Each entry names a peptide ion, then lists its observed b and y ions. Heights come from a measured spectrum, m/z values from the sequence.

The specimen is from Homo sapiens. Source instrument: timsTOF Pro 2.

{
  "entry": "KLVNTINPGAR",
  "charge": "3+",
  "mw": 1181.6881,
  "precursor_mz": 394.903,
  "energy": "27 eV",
  "masses": [400.230, 514.273, 314.182, 455.298, 669.429, 303.178, 783.472, 556.345, 627.357, 341.255],
  "heights": [100.0, 83.5, 45.6, 42.2, 41.7, 36.4, 30.6, 26.2, 24.3, 21.9],
  "label": ["y4+", "y5+", "y6++", "b4+", "b6+", "y3+", "b7+", "b5+", "y6+", "b3+"]
}

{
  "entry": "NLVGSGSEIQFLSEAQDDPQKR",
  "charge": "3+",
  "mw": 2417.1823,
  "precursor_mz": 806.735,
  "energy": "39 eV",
  "masses": [957.475, 228.134, 327.203, 1046.501, 886.438, 945.963, 1017.990, 587.278, 758.379, 717.355, 528.325, 1096.035, 974.474, 857.436, 384.224, 1086.517, 837.926, 643.352, 781.384, 1286.634, 1173.549, 1561.760, 744.352],
  "heights": [100.0, 96.2, 93.0, 65.2, 61.4, 59.5, 59.5, 58.3, 56.3, 51.9, 51.3, 48.1, 47.5, 46.8, 44.9, 44.3, 41.8, 36.1, 34.8, 34.8, 34.2, 29.7, 5.7],
  "label": ["y8+", "b2+", "b3+", "y19++", "y7+", "y16++", "y18++", "y10++", "y6+", "y12++", "y4+", "y20++", "y17++", "b9+", "b4+", "y9+", "y14++", "y5+", "y13++", "y11+", "y10+", "y13+", "b8+"]
}

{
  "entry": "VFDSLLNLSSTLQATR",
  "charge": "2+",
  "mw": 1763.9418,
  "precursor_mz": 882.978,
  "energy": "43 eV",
  "masses": [1090.585, 863.458, 689.394, 976.542, 1203.669, 902.498, 449.203, 588.346, 776.426, 475.262, 347.204, 362.171, 675.371, 276.167, 247.144, 562.287, 1403.785, 989.530, 789.414, 1418.753, 1076.562, 1518.812, 1665.881, 1177.610, 1316.753],
  "heights": [100.0, 98.3, 58.7, 51.4, 40.1, 31.7, 31.0, 27.7, 27.7, 20.4, 19.3, 19.3, 19.3, 17.6, 17.4, 16.2, 16.2, 15.7, 13.4, 12.4, 11.5, 11.3, 10.6, 8.7, 7.3],
  "label": ["y10+", "y8+", "y6+", "y9+", "y11+", "b8+", "b4+", "y5+", "y7+", "y4+", "y3+", "b3+", "b6+", "y2+", "b2+", "b5+", "y13+", "b9+", "b7+", "b13+", "b10+", "y14+", "y15+", "b11+", "y12+"]
}

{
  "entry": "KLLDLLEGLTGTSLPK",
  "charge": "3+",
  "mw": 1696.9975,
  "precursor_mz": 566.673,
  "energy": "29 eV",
  "masses": [413.258, 873.504, 703.398, 602.351, 882.529, 545.329, 583.381, 995.614, 696.465],
  "heights": [100.0, 58.2, 47.5, 46.8, 44.0, 41.1, 38.3, 34.0, 29.8],
  "label": ["b7++", "y9+", "y7+", "y6+", "b8+", "y5+", "b5+", "b9+", "b6+"]
}

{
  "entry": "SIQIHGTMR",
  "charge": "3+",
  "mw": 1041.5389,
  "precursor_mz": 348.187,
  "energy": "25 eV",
  "masses": [601.287, 464.229, 357.689, 421.719, 301.147, 714.372, 842.430, 306.159, 407.207],
  "heights": [100.0, 74.0, 43.7, 43.3, 35.7, 35.3, 34.0, 29.0, 21.3],
  "label": ["y5+", "y4+", "y6++", "y7++", "y5++", "y6+", "y7+", "y2+", "y3+"]
}